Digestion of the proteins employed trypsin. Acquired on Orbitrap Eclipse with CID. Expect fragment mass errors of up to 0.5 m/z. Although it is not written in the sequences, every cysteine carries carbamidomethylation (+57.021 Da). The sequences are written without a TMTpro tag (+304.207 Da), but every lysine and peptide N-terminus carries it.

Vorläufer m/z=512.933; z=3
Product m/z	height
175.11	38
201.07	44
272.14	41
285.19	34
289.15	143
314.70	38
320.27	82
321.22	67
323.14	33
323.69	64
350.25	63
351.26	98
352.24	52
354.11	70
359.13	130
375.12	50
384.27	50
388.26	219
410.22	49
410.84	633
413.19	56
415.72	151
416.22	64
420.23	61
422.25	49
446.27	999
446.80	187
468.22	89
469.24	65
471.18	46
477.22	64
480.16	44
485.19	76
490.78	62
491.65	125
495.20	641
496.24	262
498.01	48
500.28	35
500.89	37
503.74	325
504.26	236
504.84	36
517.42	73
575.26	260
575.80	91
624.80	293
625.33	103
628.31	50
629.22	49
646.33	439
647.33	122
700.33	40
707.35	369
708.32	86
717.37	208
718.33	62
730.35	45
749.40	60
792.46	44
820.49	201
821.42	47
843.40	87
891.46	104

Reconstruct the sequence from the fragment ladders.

Neutral mass 1535.777 Da (precursor m/z 512.933, 3+).

y ions: C-terminus first, starting mass water plus a proton (19.018):
y1 175.11: +156.09 = R
y2 289.15: +114.04 = N
y3 388.26: +99.11 = V
y4 517.42: +129.16 = E
y5 646.33: +128.91 = E
y6 717.37: +71.04 = A
Whole peptide (MH+) minus the last y ion: 819.41 = an open gap

b ladder (N-terminus first), start = proton (1.007):
b? 707.35: +706.34 = an open gap
b? 820.49: +113.14 = L/I
b? 891.46: +70.97 = A

Sequence with mass gaps: (706.34 Da)LAEEVNR. Mass does not tell L from I, so L stands for either.

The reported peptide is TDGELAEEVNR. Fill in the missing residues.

706.34 = [+304.2071]-TDGE (calculated 706.346)
The peptide's calculated mass is 1535.775 Da.

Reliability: 0.99
Peak labels:
ion	m/z
y1	175.11
y2-NH3	272.14
y2	289.15
y5++	323.69
y6++	359.13
y3	388.26
b5++	410.84
y7++	415.72
b6++	446.27
y8++	480.16
y4	517.42
b8++	575.26
b9++	624.80
y5-H2O	628.31
y5	646.33
y5 iso1	647.33
y6-NH3	700.33
b4	707.35
b4 iso1	708.32
y6	717.37
y6 iso1	718.33
b5	820.49
b5 iso1	821.42
b6	891.46